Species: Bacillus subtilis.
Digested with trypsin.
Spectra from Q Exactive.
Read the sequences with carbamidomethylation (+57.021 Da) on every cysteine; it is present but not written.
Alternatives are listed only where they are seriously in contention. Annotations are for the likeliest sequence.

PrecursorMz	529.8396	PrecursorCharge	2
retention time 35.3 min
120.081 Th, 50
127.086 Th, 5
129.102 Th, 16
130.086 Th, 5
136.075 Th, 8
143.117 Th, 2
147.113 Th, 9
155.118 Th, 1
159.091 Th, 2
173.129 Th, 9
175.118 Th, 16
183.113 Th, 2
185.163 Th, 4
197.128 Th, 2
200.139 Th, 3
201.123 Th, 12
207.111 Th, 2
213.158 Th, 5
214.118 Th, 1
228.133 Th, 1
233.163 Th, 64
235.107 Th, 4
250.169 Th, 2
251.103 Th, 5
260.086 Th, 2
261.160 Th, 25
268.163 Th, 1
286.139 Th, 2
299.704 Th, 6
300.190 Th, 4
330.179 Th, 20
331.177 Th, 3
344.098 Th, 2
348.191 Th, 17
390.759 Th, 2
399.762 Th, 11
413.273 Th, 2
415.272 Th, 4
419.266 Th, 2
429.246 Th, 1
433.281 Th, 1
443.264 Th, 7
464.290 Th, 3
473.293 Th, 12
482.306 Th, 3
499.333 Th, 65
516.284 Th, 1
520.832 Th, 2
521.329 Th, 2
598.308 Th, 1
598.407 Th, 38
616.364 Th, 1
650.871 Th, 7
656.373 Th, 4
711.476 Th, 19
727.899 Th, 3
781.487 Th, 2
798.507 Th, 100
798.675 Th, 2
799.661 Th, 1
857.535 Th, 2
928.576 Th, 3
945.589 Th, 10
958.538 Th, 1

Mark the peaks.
[(175.118, "y1"), (499.333, "y4"), (250.169, "y4++"), (598.407, "y5"), (299.704, "y5++"), (711.476, "y6"), (798.507, "y7"), (399.762, "y7++"), (945.589, "y8"), (473.293, "y8++"), (261.160, "b2"), (348.191, "b3"), (482.306, "y4-NH3"), (781.487, "y7-NH3"), (390.759, "y7-H2O++"), (928.576, "y8-NH3"), (464.290, "y8-H2O++"), (330.179, "b3-H2O"), (443.264, "b4-H2O"), (233.163, "a2"), (520.832, "p-H2O++"), (521.329, "p-NH3++"), (173.129, "int. SI-CO"), (183.113, "int. SI-H2O"), (185.163, "int. IV-CO"), (197.128, "int. VP"), (201.123, "int. SI"), (207.111, "int. FS-CO"), (213.158, "int. IV"), (235.107, "int. FS"), (300.190, "int. SIV"), (120.081, "imm. F")]

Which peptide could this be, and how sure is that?
1. LFSIVPVKR - 0.99

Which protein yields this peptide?
Succinate dehydrogenase flavoprotein subunit (sdhA, P08065), residues 31 to 39.